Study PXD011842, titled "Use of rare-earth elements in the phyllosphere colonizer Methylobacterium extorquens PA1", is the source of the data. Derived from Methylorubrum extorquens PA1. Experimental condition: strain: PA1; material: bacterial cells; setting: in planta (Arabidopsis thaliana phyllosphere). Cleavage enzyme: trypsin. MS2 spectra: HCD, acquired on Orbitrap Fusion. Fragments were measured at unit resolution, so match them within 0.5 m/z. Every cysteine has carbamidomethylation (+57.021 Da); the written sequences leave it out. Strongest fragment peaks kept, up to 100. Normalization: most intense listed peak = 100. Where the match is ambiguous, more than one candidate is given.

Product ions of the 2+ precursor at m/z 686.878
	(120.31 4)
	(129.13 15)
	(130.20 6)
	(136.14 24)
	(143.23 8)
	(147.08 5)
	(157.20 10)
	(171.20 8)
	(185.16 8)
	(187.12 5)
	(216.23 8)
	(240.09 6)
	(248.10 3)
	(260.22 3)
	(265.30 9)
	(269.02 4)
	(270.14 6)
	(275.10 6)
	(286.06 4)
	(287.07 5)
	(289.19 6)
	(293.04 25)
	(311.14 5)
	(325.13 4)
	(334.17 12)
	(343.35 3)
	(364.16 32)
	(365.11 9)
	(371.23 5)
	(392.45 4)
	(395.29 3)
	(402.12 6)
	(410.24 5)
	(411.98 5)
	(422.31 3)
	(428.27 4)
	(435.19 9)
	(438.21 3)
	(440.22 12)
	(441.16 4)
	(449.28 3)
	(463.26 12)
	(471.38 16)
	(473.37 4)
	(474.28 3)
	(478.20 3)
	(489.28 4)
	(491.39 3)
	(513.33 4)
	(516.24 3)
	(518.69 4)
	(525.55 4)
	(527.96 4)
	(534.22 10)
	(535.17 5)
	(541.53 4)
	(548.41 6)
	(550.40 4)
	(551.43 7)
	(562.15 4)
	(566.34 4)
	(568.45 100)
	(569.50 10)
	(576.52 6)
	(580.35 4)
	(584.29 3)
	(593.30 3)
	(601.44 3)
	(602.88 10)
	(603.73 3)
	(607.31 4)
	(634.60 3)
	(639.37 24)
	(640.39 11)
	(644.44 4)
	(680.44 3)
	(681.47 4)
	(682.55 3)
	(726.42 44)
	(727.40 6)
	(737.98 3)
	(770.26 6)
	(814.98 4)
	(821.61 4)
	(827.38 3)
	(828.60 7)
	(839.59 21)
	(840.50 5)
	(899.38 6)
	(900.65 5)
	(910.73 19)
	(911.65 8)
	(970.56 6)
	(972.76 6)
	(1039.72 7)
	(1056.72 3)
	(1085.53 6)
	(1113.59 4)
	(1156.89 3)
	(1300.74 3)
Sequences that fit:
1. AVYEALSAPPVQK - confident
Modifications: none | Matched intensity: 54%
Explained peaks: [(129.13, "y1-18"), (136.14, "immonium Y"), (143.23, "a2"), (147.08, "y1"), (171.20, "b2"), (334.17, "b3"), (364.16, "y7^2"), (435.19, "a4"), (463.26, "b4"), (471.38, "y4"), (516.24, "b5-18"), (534.22, "b5"), (535.17, "b5 M+1"), (550.40, "y5-18"), (551.43, "y5-17"), (568.45, "y5"), (569.50, "y5 M+1"), (639.37, "y6"), (640.39, "y6 M+1"), (726.42, "y7"), (727.40, "y7 M+1"), (821.61, "y8-18"), (839.59, "y8"), (840.50, "y8 M+1"), (910.73, "y9"), (911.65, "y9 M+1"), (1039.72, "y10")]